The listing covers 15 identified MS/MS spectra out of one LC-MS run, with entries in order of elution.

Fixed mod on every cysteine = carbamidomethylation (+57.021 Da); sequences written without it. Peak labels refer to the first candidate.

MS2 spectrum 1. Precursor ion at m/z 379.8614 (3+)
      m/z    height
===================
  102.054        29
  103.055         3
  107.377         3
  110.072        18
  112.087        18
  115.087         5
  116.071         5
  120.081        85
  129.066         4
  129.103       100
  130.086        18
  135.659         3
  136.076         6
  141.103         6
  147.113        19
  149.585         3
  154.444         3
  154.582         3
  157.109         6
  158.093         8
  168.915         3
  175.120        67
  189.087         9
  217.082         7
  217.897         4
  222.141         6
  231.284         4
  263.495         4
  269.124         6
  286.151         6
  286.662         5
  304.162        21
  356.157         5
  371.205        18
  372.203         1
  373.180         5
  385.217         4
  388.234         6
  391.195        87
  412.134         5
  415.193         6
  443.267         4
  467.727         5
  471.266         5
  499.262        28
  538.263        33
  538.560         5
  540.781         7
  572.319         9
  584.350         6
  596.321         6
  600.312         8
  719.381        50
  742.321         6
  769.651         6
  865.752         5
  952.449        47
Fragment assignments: immonium E 102.05, immonium R-NH3 112.09, immonium F 120.08, y1-H2O 157.11, y1-NH3 158.09, y1 175.12, int(SE-CO) 189.09, int(SE) 217.08, y2-H2O 286.15, y2 304.16, y3-H2O 373.18, y3 391.20, int(REE) 415.19, y7-H2O++ 467.73, b4 471.27, y4 538.26, y8++ 540.78, a5 572.32, b5 600.31, y7 952.45
Putative IDs: {"GKREEFSER": 0.99}
Formula: C47H76N16O17 | Calculated monoisotopic mass: 1136.5574 Da

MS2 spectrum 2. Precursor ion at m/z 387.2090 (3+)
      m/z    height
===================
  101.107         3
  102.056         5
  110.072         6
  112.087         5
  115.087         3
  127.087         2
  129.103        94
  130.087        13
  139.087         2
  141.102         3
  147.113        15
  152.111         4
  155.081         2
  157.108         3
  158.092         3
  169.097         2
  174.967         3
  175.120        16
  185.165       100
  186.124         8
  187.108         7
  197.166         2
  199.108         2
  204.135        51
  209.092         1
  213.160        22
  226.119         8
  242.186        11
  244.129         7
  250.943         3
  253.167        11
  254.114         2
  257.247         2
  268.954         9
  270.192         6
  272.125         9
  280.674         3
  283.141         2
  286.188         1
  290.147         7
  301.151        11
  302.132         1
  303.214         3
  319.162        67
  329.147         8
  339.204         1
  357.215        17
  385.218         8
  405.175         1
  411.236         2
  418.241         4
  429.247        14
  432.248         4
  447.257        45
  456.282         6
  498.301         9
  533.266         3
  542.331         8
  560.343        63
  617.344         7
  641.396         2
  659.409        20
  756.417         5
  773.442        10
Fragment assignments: immonium K 101.11, immonium E 102.06, immonium R-NH3 112.09, b2-NH3++ 127.09, y1-H2O 129.10, y1-NH3 130.09, y1 147.11, y2++ 152.11, b2-NH3 253.17, b2 270.19, y2-NH3 286.19, y2 303.21, y3 418.24, b4 498.30, y4 533.27
Putative IDs: {"IRIDEDDRK": 0.90}
Formula: C47H82N16O18 | Calculated monoisotopic mass: 1158.5993 Da
Probably mixed in: LVIKDGK (2+), giving y2 204.14, b2 213.16, y3 319.16, y4 447.26, y5 560.34, y6 659.41

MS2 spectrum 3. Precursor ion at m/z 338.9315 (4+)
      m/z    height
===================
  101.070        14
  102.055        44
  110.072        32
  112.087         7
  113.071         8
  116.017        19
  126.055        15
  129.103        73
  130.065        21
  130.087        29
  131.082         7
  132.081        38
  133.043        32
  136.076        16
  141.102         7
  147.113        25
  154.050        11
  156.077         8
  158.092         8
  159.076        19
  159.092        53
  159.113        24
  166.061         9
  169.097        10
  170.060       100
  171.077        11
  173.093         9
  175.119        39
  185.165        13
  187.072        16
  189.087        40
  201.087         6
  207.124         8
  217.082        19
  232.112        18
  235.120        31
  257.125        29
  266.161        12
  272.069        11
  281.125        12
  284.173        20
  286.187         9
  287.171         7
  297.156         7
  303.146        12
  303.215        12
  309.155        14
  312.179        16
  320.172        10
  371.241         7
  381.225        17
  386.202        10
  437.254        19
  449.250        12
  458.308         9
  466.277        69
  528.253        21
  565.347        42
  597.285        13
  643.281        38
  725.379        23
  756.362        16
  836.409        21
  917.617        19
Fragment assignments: immonium E 102.06, immonium R-NH3 112.09, y1-H2O 129.10, y1-NH3 130.09, immonium C(cam) 133.04, immonium Y 136.08, b3-H2O++ 141.10, y1 147.11, y2-NH3 286.19, y2 303.22, y7+++ 309.16, int(KGEA) 386.20, y3-NH3 449.25, y3 466.28, y4 565.35, y5 725.38, y6-H2O 836.41
Putative IDs: {"IKGEAECVYRK": 0.99}
Formula: C58H97N17O18S | Calculated monoisotopic mass: 1351.6918 Da

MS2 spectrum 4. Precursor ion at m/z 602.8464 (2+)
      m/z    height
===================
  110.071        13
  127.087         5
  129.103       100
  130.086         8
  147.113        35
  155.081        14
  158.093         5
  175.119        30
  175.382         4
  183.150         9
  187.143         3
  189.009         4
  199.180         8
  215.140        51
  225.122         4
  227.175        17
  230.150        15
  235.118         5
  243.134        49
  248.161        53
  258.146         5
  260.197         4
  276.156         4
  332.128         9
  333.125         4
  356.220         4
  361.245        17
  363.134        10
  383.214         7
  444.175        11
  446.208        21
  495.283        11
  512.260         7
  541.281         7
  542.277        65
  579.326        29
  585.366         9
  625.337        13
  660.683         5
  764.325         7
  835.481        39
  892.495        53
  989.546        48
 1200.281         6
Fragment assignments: immonium H 110.07, y1-NH3 158.09, y1 175.12, int(ILE) 356.22, y3 383.21, y9++ 495.28, y4 512.26, y5 625.34, y7 835.48, y8 892.50, y9 989.55
Putative IDs: {"SKPGPILEHAR": 0.95}
Formula: C53H89N17O15 | Calculated monoisotopic mass: 1203.6724 Da

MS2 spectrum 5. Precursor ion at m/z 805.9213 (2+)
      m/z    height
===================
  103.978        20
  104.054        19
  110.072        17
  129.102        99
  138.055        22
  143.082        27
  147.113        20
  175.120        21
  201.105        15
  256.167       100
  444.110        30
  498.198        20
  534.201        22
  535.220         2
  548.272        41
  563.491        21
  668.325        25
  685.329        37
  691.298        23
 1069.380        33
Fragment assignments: immonium H 110.07, y1-H2O 129.10, b2 143.08, y1 147.11, b3 256.17, y5 548.27, y6 685.33
Putative IDs: {"AAIIYASVHHGNTEK": 0.90}
Formula: C71H111N21O22 | Calculated monoisotopic mass: 1609.8213 Da

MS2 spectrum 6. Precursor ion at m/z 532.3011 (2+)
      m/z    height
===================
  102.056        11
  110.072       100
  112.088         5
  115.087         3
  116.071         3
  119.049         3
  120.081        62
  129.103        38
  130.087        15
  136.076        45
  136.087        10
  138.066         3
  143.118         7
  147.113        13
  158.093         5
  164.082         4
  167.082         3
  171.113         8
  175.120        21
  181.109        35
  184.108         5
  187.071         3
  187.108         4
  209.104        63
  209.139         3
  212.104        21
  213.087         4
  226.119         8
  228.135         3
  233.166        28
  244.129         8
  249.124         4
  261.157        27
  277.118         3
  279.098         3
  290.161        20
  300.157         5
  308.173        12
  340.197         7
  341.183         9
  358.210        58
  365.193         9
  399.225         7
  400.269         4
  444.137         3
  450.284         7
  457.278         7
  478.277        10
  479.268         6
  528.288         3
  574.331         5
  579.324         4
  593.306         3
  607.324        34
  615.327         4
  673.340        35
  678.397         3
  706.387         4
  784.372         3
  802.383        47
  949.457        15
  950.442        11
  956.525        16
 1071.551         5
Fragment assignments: immonium E 102.06, immonium H 110.07, y1-H2O 129.10, y1-NH3 130.09, int(AV-CO) 143.12, y1 147.11, int(AV) 171.11, a2 181.11, int(PN-CO) 184.11, b2 209.10, int(PN) 212.10, int(AVG) 228.14, y2-NH3 244.13, y2 261.16, b3-H2O 290.16, int(GIE) 300.16, b3 308.17, y3-H2O 340.20, y3-NH3 341.18, y3 358.21, b4 365.19, int(VGIE) 399.23, a5 450.28, y4 457.28, b5 478.28, a6 579.32, b6 607.32, a7 678.40, b7 706.39
Putative IDs: {"HAVGIEVPNK": 0.99}
Formula: C47H78N14O14 | Calculated monoisotopic mass: 1062.5822 Da

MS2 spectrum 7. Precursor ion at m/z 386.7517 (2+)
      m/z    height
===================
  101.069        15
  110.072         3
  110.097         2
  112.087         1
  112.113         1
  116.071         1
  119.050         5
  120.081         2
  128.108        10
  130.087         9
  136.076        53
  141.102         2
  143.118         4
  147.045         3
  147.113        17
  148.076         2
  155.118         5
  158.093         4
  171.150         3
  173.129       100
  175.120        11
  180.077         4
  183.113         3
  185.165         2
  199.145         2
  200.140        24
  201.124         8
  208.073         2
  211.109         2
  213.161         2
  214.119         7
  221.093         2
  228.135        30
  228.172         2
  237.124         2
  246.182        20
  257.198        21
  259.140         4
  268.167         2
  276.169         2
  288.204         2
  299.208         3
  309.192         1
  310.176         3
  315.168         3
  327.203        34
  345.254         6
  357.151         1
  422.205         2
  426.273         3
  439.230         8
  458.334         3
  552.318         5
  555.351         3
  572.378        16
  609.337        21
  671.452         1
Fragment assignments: y1-NH3 130.09, y1 147.11, a2 173.13, b2-H2O 183.11, b2 201.12, y2-H2O 228.17, y2 246.18, b3 315.17, int(VNL) 327.20, y3 345.25, int(VNLV) 426.27, y4 458.33, y5-NH3 555.35, y5 572.38, y6 671.45
Putative IDs: {"TVNLVVK": 0.99}
Formula: C35H65N9O10 | Calculated monoisotopic mass: 771.4854 Da

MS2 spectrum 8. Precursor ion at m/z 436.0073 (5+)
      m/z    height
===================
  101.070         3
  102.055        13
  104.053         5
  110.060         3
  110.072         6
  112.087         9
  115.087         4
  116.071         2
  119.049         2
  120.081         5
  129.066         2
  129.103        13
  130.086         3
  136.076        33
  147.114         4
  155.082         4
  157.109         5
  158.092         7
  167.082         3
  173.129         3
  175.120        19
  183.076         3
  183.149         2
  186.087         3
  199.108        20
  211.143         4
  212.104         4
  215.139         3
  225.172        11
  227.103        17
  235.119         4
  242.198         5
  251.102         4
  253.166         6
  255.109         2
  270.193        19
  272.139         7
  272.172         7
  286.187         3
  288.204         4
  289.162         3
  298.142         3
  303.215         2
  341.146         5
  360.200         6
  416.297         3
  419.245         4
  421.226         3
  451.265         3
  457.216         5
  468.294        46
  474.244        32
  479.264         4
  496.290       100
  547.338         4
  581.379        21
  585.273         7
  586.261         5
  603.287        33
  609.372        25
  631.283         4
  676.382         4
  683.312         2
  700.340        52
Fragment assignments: immonium Q 101.07, immonium E 102.06, immonium M 104.05, immonium H 110.07, immonium R-NH3 112.09, y1-H2O 129.10, y1-NH3 130.09, immonium Y 136.08, y1 147.11, b2 251.10, y2-NH3 286.19, y2 303.22, y3 416.30, y4 547.34, b5 631.28, y5 676.38
Putative IDs: {"YSKDHPEAEDEAQEMLRK": 0.90}
Formula: C91H142N26O34S | Calculated monoisotopic mass: 2174.9902 Da
Probably mixed in: RLPELPENANR (3+), giving y1 175.12, b2 270.19, y2 289.16, y3 360.20, y4 474.24, b4 496.29, y5 603.29, b5 609.37, y6 700.34

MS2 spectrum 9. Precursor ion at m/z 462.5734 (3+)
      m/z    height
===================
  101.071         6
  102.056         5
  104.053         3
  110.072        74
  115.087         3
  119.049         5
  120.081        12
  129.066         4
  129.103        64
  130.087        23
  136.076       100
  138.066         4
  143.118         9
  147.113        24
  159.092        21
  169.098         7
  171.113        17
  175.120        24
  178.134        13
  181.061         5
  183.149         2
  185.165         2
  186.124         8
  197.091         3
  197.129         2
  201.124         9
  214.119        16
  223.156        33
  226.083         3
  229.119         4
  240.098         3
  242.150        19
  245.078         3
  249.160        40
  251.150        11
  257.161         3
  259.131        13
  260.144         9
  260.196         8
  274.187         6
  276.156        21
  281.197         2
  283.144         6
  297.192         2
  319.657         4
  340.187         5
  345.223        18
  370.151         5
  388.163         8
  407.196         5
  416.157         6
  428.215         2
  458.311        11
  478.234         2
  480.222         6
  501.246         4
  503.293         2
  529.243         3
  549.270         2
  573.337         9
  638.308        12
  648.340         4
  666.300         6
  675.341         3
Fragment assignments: immonium Q 101.07, immonium E 102.06, y1 175.12, a2 186.12, b2-NH3 197.09, b2 214.12, y2-NH3 257.16, y2 274.19, y3 345.22, b4 428.22, y4 458.31, y5 573.34
Putative IDs: {"VNVDEQQDLAVR": 0.90}
Formula: C57H96N18O22 | Calculated monoisotopic mass: 1384.6947 Da

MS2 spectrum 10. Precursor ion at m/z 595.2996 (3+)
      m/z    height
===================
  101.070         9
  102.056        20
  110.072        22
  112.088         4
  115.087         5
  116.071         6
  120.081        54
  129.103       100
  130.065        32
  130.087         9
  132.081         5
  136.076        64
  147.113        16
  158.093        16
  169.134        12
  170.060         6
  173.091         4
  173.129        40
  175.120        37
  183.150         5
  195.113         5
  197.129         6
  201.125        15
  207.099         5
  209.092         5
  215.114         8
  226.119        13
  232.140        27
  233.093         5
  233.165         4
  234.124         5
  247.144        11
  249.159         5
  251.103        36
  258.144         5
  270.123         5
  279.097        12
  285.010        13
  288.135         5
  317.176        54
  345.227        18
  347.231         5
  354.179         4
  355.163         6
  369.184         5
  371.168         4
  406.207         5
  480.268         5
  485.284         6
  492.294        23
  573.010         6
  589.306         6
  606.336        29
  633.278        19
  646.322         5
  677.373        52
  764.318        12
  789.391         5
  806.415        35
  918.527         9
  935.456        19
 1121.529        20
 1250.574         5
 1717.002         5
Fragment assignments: immonium E 102.06, immonium R-NH3 112.09, immonium F 120.08, immonium Y 136.08, y1-NH3 158.09, y1 175.12, y2-NH3 215.11, y2 232.14, int(KE) 258.14, y3 345.23, b3 406.21, y4 492.29, y5-NH3 589.31, y5 606.34, b5-NH3 646.32, y6 677.37, y7-NH3 789.39, y7 806.42, y8 935.46, y9 1121.53, y10 1250.57
Putative IDs: {"KYNKEWEEANFLGR": 0.99}
Formula: C81H118N22O24 | Calculated monoisotopic mass: 1782.8689 Da

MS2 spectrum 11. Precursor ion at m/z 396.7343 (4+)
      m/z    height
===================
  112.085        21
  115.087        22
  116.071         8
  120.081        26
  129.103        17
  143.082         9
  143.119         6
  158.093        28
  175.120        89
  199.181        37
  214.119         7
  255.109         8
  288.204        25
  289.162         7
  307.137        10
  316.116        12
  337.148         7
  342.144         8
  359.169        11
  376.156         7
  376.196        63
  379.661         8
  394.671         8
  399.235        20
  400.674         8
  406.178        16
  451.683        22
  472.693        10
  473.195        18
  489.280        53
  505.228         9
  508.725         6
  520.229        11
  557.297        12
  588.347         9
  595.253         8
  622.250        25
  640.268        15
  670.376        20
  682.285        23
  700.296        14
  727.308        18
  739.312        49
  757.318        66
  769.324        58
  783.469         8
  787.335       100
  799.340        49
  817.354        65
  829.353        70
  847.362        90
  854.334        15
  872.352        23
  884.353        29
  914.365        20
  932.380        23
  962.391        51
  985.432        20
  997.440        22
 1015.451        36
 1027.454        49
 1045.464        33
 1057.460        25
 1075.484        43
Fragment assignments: y1-NH3 158.09, y1 175.12, y2 289.16, y3-NH3 359.17, y3 376.20, y4 489.28, b5 557.30, y5 588.35, b6 670.38, b7 783.47
Putative IDs: {"IKDEALIAAAVLSNR": 0.99}
Formula: C69H122N20O22 | Calculated monoisotopic mass: 1582.9043 Da

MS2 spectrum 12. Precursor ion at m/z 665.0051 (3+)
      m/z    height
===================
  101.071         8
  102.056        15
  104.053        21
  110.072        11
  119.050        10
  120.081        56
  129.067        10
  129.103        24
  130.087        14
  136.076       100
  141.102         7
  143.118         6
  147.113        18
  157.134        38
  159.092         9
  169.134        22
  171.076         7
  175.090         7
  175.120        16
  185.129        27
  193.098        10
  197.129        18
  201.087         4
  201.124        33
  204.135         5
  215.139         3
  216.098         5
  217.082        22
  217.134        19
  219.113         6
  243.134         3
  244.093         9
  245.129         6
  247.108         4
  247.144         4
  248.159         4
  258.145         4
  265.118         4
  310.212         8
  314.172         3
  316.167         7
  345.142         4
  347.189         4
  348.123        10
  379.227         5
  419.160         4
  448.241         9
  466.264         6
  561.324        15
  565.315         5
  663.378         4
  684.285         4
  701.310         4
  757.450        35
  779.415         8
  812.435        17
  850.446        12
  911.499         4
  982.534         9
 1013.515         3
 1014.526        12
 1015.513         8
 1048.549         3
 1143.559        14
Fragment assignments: immonium E 102.06, immonium F 120.08, y1-H2O 129.10, y1-NH3 130.09, immonium Y 136.08, y1 147.11, b2 216.10, y2-H2O 258.15, int(PVL) 310.21, int(PFA) 316.17, b3 345.14, y3 347.19, y7++ 379.23, y4 448.24, y5 561.32, b6-NH3 684.29, b6 701.31, y7 757.45
Putative IDs: {"TNENLEPFAGYPVLTAEK": 0.99}
Formula: C90H137N21O30 | Calculated monoisotopic mass: 1991.9840 Da

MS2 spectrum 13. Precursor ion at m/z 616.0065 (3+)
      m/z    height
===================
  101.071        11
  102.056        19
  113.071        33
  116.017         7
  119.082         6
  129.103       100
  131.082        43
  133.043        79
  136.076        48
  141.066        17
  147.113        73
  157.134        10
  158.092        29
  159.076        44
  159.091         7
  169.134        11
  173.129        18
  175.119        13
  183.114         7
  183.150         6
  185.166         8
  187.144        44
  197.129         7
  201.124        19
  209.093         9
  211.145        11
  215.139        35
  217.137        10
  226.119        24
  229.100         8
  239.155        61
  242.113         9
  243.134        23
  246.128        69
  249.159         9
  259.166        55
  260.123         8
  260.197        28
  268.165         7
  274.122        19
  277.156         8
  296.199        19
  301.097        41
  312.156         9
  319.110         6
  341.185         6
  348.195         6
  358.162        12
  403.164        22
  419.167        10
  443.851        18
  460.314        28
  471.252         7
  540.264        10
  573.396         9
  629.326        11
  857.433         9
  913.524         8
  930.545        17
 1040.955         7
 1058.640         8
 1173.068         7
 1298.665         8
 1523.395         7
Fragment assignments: immonium E 102.06, y1-H2O 129.10, a2 131.08, immonium C(cam) 133.04, b2-H2O 141.07, y1 147.11, b2 159.08, y3++ 187.14, y2 260.20, b3-H2O 301.10, b3 319.11, int(DEL) 358.16, int(CLE) 403.16, y4 460.31, y5 573.40, y8-NH3 913.52, y8 930.55, y9 1058.64
Putative IDs: {"GTCLEINKDELISLIK": 0.99}
Formula: C80H140N20O27S | Calculated monoisotopic mass: 1844.9918 Da

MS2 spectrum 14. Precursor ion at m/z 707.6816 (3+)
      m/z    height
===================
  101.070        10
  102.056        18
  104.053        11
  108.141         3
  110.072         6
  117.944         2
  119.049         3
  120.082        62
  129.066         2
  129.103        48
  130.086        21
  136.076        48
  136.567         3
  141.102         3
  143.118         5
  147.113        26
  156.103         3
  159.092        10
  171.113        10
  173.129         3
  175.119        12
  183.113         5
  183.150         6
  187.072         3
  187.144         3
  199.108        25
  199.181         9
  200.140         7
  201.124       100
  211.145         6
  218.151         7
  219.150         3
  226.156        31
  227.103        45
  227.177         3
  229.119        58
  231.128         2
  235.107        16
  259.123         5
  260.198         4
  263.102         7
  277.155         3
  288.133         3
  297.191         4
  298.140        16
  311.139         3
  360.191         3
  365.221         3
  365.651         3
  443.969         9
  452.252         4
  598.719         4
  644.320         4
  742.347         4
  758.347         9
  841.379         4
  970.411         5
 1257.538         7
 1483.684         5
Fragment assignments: immonium E 102.06, immonium M 104.05, immonium F 120.08, y1-H2O 129.10, y1-NH3 130.09, y1 147.11, immonium W 159.09, y3++ 183.11, int(LP-CO) 183.15, int(PE-CO) 199.11, int(LL-CO) 199.18, y2-H2O 200.14, a2 201.12, int(LP) 211.15, y2 218.15, int(PK) 226.16, int(PE) 227.10, int(LL) 227.18, b2 229.12, int(SF) 235.11, int(TW) 288.13, int(APK) 297.19, int(PEA) 298.14, y3 365.22, y4 452.25, y7 841.38, y8 970.41, y10 1257.54
Putative IDs: {"DLLPEAPKTWEEMESFAK": 0.90}
Formula: C96H145N21O31S | Calculated monoisotopic mass: 2120.0136 Da

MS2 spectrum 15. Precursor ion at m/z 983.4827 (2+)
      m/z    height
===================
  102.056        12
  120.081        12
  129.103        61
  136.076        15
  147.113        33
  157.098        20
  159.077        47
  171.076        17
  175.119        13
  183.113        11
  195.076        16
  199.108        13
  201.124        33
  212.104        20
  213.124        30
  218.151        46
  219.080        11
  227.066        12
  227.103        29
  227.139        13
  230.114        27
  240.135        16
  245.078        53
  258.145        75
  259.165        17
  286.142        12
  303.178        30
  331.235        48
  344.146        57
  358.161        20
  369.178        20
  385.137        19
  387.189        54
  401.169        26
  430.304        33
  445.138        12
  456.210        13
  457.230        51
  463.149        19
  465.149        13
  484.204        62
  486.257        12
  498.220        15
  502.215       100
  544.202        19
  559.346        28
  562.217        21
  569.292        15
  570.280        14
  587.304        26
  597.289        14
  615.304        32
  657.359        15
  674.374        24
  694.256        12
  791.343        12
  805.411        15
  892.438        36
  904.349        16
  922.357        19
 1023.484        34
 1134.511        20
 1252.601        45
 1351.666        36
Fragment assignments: immonium E 102.06, y1-H2O 129.10, y1 147.11, int(GV) 157.10, b2 159.08, y2-NH3 201.12, int(TQ-H2O) 212.10, y2 218.15, int(MS) 219.08, int(ED-H2O) 227.07, int(TQ) 230.11, b3-H2O 240.14, int(ED) 245.08, b3 258.15, int(GVE) 286.14, y3 331.24, int(VED) 344.15, int(EDI) 358.16, b4-H2O 369.18, b4 387.19, int(GVED) 401.17, y4 430.30, int(VEDI) 457.23, int(SMDE) 463.15, int(MSMD) 465.15, b5-H2O 484.20, b5 502.22, y5 559.35, a6 587.30, b6-H2O 597.29, b6 615.30, y6 674.37, y7 805.41, y8 892.44, y9 1023.48, y10-NH3 1134.51, y11 1252.60, y12 1351.67
Putative IDs: {"TGVEDIVTQMSMDEVLAK": 0.99}
Formula: C82H140N20O31S2 | Calculated monoisotopic mass: 1964.9435 Da

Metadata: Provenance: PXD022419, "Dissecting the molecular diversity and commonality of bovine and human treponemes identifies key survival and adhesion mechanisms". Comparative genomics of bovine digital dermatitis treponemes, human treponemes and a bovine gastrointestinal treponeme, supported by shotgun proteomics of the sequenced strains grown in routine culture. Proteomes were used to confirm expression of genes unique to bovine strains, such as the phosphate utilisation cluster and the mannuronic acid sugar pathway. Sample conditions: material: cell pellet. The protease used was trypsin. Spectra were acquired on Q Exactive.